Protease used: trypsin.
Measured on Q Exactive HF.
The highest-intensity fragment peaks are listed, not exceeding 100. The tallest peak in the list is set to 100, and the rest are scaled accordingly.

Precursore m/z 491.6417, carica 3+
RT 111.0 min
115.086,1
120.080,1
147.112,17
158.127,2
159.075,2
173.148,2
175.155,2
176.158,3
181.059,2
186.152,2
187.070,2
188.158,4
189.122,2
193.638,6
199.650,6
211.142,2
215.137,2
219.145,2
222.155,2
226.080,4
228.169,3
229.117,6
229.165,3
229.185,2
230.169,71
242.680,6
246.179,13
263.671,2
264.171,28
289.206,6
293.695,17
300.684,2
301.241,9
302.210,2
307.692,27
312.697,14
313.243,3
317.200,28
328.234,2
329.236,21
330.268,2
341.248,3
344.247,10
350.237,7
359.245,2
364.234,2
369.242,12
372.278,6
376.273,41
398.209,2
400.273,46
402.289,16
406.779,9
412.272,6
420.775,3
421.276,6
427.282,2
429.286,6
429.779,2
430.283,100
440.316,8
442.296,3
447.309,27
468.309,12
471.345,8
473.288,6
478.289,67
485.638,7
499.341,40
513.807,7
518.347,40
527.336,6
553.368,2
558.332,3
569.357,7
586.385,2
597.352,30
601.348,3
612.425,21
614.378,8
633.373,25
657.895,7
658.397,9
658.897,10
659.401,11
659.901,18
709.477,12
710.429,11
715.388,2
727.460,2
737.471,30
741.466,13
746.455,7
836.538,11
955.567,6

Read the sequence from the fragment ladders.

The precursor at m/z 491.6417, charge 3+, has a neutral mass of 1471.903 Da.

y ions read from the C-terminal end; the starting point is water plus a proton (19.018):
y1 376.273: +357.255 = K(+229.16)
y2 447.309: +71.036 = A
y3 518.347: +71.038 = A
y4 633.373: +115.026 = D
y5 746.455: +113.082 = L/I
Final y -> MH+: 726.46 = a gap of unknown composition

For the b series, read from the N-terminus and start from a proton (1.007):
b? 614.378: +613.371 = a gap of unknown composition
b? 727.460: +113.082 = L/I
b? 955.567: +228.107 = perhaps D + L/I, or E + V, or M + P (order unknown)
Subtract the last b ion from the whole peptide (MH+, less water): 499.33 = a gap of unknown composition

That gives (613.371 Da)LLDAAK[TMT6plex]; these steps do not settle the rest. L stands for leucine or isoleucine, which have the same mass.

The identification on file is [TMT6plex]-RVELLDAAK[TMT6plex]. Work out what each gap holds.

613.371: [TMT6plex]-RVE, 613.375 by calculation
Whole peptide: calculated 1471.913 Da, measured 1471.903.

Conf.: 99%
Matched peaks:
- 376.273: y1+
- 447.309: y2+
- 518.347: y3+
- 633.373: y4+
- 746.455: y5+
- 193.638: b1++
- 614.378: b3+
- 307.692: b3++
- 727.460: b4+
- 364.234: b4++
- 420.775: b5++
- 955.567: b6+
- 478.289: b6++
- 513.807: b7++
- 359.245: y1-NH3+
- 430.283: y2-NH3+
- 468.309: b2-NH3+
- 597.352: b3-NH3+
- 710.429: b4-NH3+
- 586.385: a3+
- 485.638: precursor-H2O+++
- 159.075: int DA-CO
- 187.070: int DA
- 229.117: int VE
- 230.169: intact tag